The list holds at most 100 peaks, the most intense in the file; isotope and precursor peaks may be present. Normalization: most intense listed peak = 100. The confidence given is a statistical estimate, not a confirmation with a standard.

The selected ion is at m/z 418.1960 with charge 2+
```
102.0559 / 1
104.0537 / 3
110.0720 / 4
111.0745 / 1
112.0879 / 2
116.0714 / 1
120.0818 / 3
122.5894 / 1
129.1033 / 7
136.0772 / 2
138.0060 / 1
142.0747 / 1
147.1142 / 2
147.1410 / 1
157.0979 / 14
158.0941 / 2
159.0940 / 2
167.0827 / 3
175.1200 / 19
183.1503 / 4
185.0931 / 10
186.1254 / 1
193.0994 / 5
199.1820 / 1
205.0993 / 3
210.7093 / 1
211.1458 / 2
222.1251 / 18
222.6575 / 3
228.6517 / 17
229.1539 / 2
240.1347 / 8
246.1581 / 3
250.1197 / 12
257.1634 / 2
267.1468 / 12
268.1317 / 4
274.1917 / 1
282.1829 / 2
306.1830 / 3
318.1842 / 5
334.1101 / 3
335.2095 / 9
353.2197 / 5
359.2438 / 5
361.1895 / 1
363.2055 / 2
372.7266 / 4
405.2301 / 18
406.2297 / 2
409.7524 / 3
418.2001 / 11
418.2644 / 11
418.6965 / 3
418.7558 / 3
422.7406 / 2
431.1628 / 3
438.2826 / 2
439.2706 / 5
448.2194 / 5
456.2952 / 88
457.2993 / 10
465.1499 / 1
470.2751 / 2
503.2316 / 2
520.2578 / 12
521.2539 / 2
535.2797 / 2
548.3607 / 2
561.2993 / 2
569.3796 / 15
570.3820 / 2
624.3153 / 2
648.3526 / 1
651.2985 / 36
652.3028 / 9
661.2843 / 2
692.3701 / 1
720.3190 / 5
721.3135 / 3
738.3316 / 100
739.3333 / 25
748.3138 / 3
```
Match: PSMDMVR (prob. 0.99)
Calculated monoisotopic mass: 834.3728 Da | Error: +5.6 ppm | Explained intensity: 44% | Bond coverage: 6 of 6 | Protein's organism: Acididesulfobacillus acetoxydans | Precursor neutral mass: 834.377 Da | Cleavage: one end was not made by the enzyme | Stretches of unproven order: none
What each peak is: Imm-M at 104.05, Imm-R-NH3 at 112.09, a2 at 157.10, y1-NH3 at 158.09, b2-H2O at 167.08, y1 at 175.12, b2 at 185.09, y2-NH3 at 257.16, y2 at 274.19, int. SMD at 334.11, y3 at 405.23, y3 iso1 at 406.23, b4 at 431.16, int. SMDM at 465.15, y4-NH3 at 503.23, y4 at 520.26, y5 at 651.30, y5 iso1 at 652.30, y6-H2O at 720.32, y6 at 738.33, y6 iso1 at 739.33

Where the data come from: Source species: Acididesulfobacillus acetoxydans. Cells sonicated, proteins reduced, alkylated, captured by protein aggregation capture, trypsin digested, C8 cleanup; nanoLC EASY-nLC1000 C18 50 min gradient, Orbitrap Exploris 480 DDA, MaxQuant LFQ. Experimental condition: strain: DSM 29876; material: cells; medium: anoxic basal medium with glycerol and yeast extract; time: mid-exponential phase; treatment: nitrate as electron acceptor (20 mM nitrate). Cleaved with trypsin. The instrument was Orbitrap Exploris 480, and the fragmentation method was HCD.